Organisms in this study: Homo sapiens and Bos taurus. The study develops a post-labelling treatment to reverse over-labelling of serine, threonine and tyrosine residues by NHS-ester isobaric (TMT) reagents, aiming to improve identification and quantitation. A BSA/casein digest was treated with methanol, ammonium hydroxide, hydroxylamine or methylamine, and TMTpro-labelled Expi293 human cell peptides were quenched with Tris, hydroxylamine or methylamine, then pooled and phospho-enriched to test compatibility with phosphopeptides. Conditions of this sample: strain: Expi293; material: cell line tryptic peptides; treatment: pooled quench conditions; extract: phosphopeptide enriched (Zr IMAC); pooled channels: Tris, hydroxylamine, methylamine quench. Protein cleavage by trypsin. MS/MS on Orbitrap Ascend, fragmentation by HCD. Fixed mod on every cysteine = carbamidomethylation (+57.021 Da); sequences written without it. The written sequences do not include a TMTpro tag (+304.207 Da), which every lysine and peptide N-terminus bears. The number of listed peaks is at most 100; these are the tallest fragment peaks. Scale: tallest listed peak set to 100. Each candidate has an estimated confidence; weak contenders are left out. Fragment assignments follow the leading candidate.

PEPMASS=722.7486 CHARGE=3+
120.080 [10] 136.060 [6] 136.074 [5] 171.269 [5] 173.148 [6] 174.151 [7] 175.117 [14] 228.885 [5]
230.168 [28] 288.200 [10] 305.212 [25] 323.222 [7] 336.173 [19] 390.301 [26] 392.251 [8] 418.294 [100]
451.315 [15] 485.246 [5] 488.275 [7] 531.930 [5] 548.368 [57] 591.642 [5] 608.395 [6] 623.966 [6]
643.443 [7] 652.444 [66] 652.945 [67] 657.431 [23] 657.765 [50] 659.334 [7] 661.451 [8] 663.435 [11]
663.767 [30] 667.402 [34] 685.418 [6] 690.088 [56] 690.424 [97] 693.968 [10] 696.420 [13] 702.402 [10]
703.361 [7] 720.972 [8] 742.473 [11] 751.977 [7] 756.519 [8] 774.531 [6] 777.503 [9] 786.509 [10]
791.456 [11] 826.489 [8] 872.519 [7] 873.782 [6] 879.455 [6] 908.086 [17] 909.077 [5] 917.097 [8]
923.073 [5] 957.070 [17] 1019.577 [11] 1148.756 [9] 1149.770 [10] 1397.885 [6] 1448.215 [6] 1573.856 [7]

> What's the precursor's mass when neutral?
2165.224 Da, the result of (m/z minus 1.00728) times 3.

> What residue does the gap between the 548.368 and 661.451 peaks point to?
It works out to 113.083, which fits leucine or isoleucine (L/I) (residue mass 113.084).

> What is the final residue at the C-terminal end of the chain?
That is lysine (K).

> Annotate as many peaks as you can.
418.294  b1
690.424  prec-H3PO4^3+ M+1
652.945  y6^2+ M+1
652.444  y6^2+
548.368  y2
690.088  prec-H3PO4^3+
390.301  a1
305.212  cleaved tag
451.315  y1
693.968  y7-H3PO4^2+
661.451  y3
756.519  y4-H2O
643.443  y3-H2O
774.531  y4

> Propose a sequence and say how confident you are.
IPS(+79.97)T(+79.97)PKLIPK (firm, 99%)

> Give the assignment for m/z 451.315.
The peak at m/z 451.315 belongs to y1, i.e. the last residue (K), charge 1+.

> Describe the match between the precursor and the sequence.
The computed m/z is 722.7555; the error is therefore -9.6 ppm.

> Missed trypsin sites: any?
1 missed: after K6.